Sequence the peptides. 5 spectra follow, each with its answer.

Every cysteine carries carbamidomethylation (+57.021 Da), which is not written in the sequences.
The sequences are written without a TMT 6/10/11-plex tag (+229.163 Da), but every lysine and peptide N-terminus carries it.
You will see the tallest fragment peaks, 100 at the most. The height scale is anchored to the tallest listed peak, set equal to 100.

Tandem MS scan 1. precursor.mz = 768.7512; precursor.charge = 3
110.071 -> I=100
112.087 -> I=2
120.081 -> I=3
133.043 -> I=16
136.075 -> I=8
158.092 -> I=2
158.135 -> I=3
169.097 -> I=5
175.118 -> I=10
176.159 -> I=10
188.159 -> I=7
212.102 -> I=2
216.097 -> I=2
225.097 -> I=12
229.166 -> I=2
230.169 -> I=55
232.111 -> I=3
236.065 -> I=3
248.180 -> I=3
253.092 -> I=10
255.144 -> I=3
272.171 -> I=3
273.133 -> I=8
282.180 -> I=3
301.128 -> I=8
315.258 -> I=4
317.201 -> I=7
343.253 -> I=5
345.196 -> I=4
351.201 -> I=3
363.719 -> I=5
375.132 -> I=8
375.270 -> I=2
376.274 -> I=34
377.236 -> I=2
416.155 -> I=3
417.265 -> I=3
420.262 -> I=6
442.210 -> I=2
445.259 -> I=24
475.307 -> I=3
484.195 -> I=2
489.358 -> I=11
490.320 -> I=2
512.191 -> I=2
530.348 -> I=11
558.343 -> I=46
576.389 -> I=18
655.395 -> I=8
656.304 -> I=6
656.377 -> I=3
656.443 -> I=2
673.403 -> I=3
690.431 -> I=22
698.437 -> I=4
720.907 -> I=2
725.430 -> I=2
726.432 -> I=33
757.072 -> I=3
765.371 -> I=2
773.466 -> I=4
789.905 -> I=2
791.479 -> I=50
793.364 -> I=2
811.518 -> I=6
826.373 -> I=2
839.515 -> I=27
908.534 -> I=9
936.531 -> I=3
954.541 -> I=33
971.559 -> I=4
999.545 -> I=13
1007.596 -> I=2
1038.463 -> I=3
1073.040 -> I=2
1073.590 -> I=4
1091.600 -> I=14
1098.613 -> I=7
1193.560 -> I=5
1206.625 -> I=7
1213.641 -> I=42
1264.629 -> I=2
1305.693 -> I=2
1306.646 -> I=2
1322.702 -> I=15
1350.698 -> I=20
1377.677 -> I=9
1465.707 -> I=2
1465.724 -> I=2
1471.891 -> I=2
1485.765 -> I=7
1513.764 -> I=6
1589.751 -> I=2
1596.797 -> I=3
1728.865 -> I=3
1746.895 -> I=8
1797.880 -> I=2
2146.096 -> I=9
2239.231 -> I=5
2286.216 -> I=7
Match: SQLPALCVDHYTNSLK, probability 99%
Molecular formula: C96[13C]8H168N24[15N]2O30S | Explained intensity: 81%
Explained peaks:
immonium H 110.07
cleaved tag 230.17
y5 791.48
b3 558.34
b9 1213.64
y1 376.27
b5 726.43
y6 954.54
b6 839.52
b2 445.26
y4 690.43
b10 1350.70
y3 576.39
immonium C(cam) 133.04
a10 1322.70
y7 1091.60
b7 999.55
int. DH-CO 225.10
y2 489.36
a3 530.35
int. DH 253.09
int. HY 301.13
b4 655.40
y13 1746.90
int. CVD 375.13
immonium Y 136.08
int. HY-CO 273.13
b1 317.20
y8 1206.63
b8 1098.61
a11 1485.77
b11 1513.76
int. PALCVD 656.30
a6 811.52
int. PA 169.10
a5 698.44
y7-H2O 1073.59
y5-H2O 773.47
a2 417.27
int. LPA 282.18
int. DHY 416.16
b12-H2O 1596.80
y4-NH3 673.40
y6-H2O 936.53
b13 1728.87
y10 1465.72
y9 1305.69
int. CVDH 512.19
b14-H2O 1797.88
int. TN 216.10
y11++ 789.91
int. PALC 442.21

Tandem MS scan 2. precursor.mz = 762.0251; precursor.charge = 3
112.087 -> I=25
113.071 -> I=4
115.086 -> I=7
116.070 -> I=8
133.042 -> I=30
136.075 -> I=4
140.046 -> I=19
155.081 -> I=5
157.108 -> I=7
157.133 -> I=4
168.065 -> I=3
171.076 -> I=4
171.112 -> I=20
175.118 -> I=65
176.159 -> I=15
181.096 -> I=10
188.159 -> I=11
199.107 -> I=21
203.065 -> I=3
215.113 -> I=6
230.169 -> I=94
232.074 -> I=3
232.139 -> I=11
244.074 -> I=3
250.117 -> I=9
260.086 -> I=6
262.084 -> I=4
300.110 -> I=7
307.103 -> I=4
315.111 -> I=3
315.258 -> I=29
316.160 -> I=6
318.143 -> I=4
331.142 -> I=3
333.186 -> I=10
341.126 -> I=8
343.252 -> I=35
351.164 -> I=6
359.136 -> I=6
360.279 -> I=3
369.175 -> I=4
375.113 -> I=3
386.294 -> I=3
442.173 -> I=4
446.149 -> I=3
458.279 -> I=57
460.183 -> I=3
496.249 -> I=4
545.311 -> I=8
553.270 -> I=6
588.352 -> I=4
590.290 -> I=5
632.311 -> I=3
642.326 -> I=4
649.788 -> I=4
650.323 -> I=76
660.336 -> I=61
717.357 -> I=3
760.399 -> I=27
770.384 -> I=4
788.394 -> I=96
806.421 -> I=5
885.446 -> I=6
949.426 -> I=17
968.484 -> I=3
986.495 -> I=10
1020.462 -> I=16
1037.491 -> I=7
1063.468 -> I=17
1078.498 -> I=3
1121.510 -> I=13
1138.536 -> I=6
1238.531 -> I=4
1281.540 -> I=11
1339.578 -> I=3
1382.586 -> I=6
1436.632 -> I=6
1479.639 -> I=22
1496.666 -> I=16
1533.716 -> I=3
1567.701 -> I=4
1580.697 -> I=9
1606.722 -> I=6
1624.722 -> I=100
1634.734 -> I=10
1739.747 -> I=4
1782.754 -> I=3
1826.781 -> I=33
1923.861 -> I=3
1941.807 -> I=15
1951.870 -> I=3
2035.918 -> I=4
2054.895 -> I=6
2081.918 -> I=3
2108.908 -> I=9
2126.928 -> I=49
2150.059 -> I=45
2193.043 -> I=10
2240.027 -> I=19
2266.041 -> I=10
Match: IDSDGAPTCTACRPGYTGR, probability 99%
Molecular formula: C90[13C]4H151N28[15N]O33S2 | Explained intensity: 76%
Explained peaks:
y15 1624.72
b6 788.39
cleaved tag 230.17
y6 650.32
y1 175.12
b4 660.34
b2 458.28
b1 343.25
y17 1826.78
immonium C(cam) 133.04
a1 315.26
a6 760.40
immonium R-NH3 112.09
y13-NH3 1479.64
int. PT 199.11
int. PT-CO 171.11
y8-NH3 949.43
y13 1496.67
y9-NH3 1020.46
y18 1941.81
y10-NH3 1121.51
y2 232.14
y11-NH3 1281.54
b13 1634.73
b8 986.50
y3 333.19
int. PT-H2O 181.10
int. PTC-H2O 341.13
b3 545.31
y1-H2O 157.11
y9 1037.49
y10 1138.54
y3-NH3 316.16
y2-NH3 215.11
b7 885.45
y12-NH3 1382.59
y15-H2O 1606.72
int. SDG 260.09
y5 553.27
int. PTC 359.14
int. PG 155.08
y7 806.42
y14 1567.70
b4-H2O 642.33
immonium Y 136.08
int. TC 262.08
y16 1739.75
y4 496.25
y11++ 649.79
int. PGY 318.14
b6-H2O 770.38
int. DS 203.07
b8-H2O 968.48
y6-H2O 632.31
int. PTCT 460.18
int. AC 232.07
b5 717.36
int. DSDG 375.11
b16 1951.87
int. TC-H2O 244.07

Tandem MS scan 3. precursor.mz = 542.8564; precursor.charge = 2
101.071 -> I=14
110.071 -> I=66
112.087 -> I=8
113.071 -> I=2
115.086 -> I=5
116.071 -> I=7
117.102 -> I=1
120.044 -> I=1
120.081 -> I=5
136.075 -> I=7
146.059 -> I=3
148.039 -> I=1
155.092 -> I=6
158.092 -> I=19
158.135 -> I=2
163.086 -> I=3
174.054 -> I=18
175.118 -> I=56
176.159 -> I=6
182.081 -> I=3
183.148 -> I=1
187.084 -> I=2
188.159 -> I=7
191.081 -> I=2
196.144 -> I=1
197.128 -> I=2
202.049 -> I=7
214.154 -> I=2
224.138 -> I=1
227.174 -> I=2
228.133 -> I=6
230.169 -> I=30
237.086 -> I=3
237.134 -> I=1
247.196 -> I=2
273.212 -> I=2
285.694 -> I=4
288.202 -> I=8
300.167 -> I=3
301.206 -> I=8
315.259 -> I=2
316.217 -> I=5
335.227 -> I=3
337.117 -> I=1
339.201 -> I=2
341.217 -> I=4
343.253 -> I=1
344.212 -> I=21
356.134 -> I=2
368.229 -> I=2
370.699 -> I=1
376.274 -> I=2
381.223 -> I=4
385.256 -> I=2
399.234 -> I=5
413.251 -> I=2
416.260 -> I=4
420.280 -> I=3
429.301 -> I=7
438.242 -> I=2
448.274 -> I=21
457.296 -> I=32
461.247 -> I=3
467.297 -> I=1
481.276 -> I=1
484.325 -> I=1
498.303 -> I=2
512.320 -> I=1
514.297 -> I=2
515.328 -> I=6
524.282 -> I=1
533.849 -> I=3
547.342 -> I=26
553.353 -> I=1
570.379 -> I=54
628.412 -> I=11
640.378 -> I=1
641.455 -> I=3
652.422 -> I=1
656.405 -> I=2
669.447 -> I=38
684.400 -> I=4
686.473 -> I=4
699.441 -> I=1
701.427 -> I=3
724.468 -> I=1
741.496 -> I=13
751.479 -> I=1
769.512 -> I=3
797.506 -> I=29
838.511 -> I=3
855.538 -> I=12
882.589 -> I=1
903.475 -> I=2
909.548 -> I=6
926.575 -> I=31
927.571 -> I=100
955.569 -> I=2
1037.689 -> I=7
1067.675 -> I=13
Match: NLLVQLR, probability 98%
Molecular formula: C46[13C]4H90N13[15N]O12 | Explained intensity: 45%
Explained peaks:
y1 175.12
b3 570.38
b4 669.45
b2 457.30
cleaved tag 230.17
b5 797.51
b1 344.21
y1-NH3 158.09
immonium Q 101.07
y6 741.50
y5 628.41
immonium R-NH3 112.09
y2 288.20
a2 429.30
y4 515.33
y3-NH3 399.23
a1 316.22
y3 416.26
int. LVQ 341.22
precursor-H2O++ 533.85
a5 769.51
a4 641.46
y4-NH3 498.30
b4-NH3 652.42
b3-NH3 553.35
y6-NH3 724.47

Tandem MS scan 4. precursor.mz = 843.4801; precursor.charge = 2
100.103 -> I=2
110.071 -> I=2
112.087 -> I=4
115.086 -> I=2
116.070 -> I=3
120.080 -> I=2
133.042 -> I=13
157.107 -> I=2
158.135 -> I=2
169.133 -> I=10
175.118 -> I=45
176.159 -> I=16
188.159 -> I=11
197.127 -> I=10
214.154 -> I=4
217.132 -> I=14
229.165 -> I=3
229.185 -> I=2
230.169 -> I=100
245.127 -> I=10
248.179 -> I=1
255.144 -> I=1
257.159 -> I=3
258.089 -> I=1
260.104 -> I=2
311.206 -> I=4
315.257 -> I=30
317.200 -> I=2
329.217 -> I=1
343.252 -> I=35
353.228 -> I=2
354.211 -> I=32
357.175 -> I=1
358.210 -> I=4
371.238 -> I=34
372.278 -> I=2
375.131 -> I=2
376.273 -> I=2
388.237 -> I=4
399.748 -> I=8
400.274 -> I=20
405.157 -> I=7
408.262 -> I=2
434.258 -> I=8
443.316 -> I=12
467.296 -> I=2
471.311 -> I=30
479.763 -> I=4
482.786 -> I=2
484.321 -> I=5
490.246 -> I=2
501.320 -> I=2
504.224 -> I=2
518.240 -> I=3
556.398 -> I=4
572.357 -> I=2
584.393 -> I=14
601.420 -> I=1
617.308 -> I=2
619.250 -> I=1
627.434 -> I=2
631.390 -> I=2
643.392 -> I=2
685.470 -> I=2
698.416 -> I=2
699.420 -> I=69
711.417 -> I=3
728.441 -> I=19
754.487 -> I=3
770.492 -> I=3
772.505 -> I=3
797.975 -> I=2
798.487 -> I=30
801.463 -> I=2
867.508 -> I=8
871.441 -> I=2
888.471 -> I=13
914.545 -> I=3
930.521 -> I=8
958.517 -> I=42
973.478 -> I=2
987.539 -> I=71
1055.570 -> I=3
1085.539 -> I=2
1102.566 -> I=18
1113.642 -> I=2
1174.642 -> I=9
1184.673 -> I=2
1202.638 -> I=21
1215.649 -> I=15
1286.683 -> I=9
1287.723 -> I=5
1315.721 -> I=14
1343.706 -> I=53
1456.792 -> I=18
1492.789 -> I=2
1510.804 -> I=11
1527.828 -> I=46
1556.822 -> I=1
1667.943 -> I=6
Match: LGALDVCPFIPVR, probability 99%
Molecular formula: C75[13C]4H129N18[15N]O19S | Explained intensity: 80%
Explained peaks:
cleaved tag 230.17
y8 987.54
b5 699.42
y12 1343.71
y1 175.12
b7 958.52
b1 343.25
y3 371.24
y3-NH3 354.21
a1 315.26
b6 798.49
b3 471.31
b9 1202.64
b2 400.27
y6 728.44
y9 1102.57
y10 1215.65
int. PF-CO 217.13
b10 1315.72
b4 584.39
y7 888.47
immonium C(cam) 133.04
a3 443.32
int. PV-CO 169.13
int. PV 197.13
int. PF 245.13
y11 1286.68
a9 1174.64
a7 930.52
int. CPF 405.16
y4 484.32
a10 1287.72
a4 556.40
int. PFI 358.21
immonium R-NH3 112.09
int. CPFI 518.24
a6 770.49
y2-NH3 257.16
b8 1055.57
y6-NH3 711.42
y4-NH3 467.30
immonium F 120.08
y9-NH3 1085.54
y3-H2O 353.23
y1-H2O 157.11
int. DVC 375.13
y7-NH3 871.44
int. VC 260.10
int. VCPF 504.22
a2 372.28
y5 631.39
int. GALD 357.18
int. CP 258.09

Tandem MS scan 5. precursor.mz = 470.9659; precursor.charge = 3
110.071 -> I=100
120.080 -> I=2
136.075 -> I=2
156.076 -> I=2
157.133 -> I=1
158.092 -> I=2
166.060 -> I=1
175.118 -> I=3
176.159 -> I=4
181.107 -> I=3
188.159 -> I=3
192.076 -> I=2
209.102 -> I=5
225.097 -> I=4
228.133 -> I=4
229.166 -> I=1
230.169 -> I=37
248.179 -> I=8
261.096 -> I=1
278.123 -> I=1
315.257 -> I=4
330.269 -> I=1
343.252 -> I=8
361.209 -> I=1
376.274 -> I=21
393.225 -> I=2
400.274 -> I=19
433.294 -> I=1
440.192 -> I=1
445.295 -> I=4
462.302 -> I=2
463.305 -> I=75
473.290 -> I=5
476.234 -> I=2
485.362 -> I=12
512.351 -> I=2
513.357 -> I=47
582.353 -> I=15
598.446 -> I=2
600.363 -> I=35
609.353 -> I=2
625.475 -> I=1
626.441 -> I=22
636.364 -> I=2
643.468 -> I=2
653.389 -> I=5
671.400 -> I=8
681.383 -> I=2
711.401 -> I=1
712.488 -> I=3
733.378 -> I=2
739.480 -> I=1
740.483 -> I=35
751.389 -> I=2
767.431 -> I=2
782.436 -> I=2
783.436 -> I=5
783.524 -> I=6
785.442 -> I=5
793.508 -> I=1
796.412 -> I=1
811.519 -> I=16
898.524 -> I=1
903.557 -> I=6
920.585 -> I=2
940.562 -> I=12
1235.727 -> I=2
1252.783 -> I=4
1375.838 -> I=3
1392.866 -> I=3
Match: IGIINAHSK, probability 99%
Molecular formula: C58[13C]8H113N15[15N]2O16 | Explained intensity: 83%
Explained peaks:
immonium H 110.07
y2 463.31
b3 513.36
cleaved tag 230.17
b5 740.48
y3 600.36
b4 626.44
y1 376.27
b2 400.27
b6 811.52
y3-H2O 582.35
a3 485.36
y4 671.40
b1 343.25
a6 783.52
y5 785.44
int. AH 209.10
y4-H2O 653.39
a1 315.26
int. IN 228.13
y2-H2O 445.30
int. HS 225.10
int. AH-CO 181.11
a5 712.49
a4 598.45
y5++ 393.23
y5-H2O 767.43
y6 898.52
b6-H2O 793.51

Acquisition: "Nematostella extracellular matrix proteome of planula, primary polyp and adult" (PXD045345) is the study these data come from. Source organism: Nematostella vectensis. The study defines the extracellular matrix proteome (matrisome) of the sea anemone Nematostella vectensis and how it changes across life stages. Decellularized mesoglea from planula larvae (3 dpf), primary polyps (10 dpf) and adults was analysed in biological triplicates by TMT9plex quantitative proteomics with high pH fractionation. The proteins had been digested by trypsin. What were the spectra measured on? Q Exactive.